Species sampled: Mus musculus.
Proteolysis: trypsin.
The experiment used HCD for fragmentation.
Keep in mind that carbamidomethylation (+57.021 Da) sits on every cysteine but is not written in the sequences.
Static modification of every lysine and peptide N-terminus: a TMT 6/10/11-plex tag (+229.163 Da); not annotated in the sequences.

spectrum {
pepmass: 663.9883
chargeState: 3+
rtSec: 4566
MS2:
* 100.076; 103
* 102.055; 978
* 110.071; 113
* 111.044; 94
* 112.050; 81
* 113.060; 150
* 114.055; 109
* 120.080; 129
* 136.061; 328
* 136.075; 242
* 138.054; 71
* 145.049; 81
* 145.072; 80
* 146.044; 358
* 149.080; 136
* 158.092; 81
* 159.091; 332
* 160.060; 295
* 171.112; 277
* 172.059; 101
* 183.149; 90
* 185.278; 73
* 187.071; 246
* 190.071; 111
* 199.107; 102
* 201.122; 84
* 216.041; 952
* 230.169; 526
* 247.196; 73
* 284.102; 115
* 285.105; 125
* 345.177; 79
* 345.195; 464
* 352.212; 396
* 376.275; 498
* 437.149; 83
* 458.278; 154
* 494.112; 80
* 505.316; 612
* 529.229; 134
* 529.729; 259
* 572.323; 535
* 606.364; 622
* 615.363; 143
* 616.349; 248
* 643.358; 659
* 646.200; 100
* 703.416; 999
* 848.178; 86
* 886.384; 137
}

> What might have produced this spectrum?
DINAY(ph)NGETPTEK (99%)

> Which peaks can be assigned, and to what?
376.275 is y1, 505.316 is y2, 606.364 is y3, 703.416 is y4, 352.212 is y4++, 345.195 is b1, 458.278 is b2, 572.323 is b3, 643.358 is b4, 886.384 is b5, 615.363 is a4, 171.112 is internal TP-CO, 187.071 is internal GE, 199.107 is internal TP, 102.055 is immonium E, 136.075 is immonium Y, 216.041 is immonium Y(ph), 230.169 is intact tag

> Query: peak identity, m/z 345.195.
m/z: 345.195 | Ion: b1 | Description: the first residue (D), charge 1+

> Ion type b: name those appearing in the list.
b1, b2, b3, b4 and b5.

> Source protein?
Peroxiredoxin-6 (Prdx6, O08709), residues 85 to 97.